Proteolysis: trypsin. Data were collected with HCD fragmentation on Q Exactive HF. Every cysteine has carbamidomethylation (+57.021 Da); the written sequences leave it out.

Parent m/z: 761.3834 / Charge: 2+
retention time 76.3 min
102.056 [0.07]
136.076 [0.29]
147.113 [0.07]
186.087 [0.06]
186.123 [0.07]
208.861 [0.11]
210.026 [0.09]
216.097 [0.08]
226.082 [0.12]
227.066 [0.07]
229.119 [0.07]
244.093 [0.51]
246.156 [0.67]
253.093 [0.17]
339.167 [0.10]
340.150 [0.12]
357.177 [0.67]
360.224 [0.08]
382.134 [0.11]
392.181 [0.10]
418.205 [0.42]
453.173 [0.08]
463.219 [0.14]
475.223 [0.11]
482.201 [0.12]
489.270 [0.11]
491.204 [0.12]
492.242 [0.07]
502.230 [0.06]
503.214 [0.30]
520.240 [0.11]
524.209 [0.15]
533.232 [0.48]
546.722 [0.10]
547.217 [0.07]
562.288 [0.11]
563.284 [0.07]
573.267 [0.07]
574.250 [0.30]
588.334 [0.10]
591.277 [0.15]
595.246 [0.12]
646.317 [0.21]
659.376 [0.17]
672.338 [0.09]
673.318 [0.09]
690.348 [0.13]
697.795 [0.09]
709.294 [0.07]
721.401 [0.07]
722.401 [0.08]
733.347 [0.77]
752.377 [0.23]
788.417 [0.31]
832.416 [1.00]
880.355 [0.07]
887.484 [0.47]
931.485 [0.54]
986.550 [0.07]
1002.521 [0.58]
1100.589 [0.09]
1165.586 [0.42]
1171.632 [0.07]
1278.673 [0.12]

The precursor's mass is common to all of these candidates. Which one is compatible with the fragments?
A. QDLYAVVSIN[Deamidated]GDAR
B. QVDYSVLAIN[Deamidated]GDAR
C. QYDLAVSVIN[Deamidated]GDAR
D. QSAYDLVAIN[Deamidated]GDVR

QDLYAVVSIN[Deamidated]GDAR, candidate A.

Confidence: 99%
Matched peaks: y2+ 246.156; y4+ 418.205; y5+ 533.232; y6+ 646.317; y7+ 733.347; y8+ 832.416; y9+ 931.485; y10+ 1002.521; y11+ 1165.586; y12+ 1278.673; b2+ 244.093; b3+ 357.177; b4+ 520.240; b5+ 591.277; b6+ 690.348; b2-H2O+ 226.082; b2-NH3+ 227.066; b3-H2O+ 339.167; b3-NH3+ 340.150; b4-H2O+ 502.230; b4-NH3+ 503.214; b5-H2O+ 573.267; b5-NH3+ 574.250; b6-H2O+ 672.338; b6-NH3+ 673.318; a2+ 216.097; a4+ 492.242; a5+ 563.284; prec-H2O++ 752.377; internal DL 229.119; internal DLY 392.181; internal DLYA 463.219; Y immonium 136.076